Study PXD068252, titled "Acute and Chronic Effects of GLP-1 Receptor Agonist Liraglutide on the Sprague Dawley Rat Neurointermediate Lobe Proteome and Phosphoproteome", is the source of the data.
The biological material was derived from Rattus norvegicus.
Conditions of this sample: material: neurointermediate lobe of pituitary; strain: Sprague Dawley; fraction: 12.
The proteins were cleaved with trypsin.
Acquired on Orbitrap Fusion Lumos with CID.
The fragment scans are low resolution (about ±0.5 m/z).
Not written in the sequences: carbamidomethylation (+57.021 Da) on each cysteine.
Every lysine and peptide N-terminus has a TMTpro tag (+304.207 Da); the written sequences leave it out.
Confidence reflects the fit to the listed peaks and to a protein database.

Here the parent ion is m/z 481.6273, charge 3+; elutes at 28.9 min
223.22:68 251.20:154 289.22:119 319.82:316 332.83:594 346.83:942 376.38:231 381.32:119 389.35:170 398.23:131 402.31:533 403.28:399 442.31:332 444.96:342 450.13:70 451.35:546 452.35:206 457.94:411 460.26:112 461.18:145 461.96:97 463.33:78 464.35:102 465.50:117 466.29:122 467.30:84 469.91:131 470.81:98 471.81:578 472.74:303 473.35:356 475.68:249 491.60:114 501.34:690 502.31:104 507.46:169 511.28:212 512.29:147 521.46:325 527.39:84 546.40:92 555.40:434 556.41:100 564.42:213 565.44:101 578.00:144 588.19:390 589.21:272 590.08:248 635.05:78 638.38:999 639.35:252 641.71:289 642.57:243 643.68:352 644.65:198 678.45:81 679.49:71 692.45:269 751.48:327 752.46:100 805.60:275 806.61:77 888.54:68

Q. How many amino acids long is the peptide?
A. It contains 10 residues.

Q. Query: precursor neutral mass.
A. Result 1441.860 Da; calc: (m/z − 1.00728) × 3.

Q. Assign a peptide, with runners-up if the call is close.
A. HIHLHVLGGR (prob. 95%) or HLHIHVLGGR (prob. 5%)

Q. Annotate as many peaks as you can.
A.
mz,ion
251.20,y5^2 or y7^3
289.22,y3
319.82,y6^2
346.83,b3^2
376.38,y7^2
402.31,y4
442.31,b1
444.96,y8^2
471.81,b5^2
475.68,p-H2O^3
501.34,y5 or y9^2
521.46,b6^2
527.39,a2
555.40,b2
556.41,b2 isotope
578.00,b7^2
635.05,b9^2
638.38,y6
639.35,y6 isotope
692.45,b3
751.48,y7
752.46,y7 isotope
805.60,b4
806.61,b4 isotope
888.54,y8

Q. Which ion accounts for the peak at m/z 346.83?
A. At m/z 346.83 the ion is b3^2, which denotes the first 3 residues (HIH), charge 2+.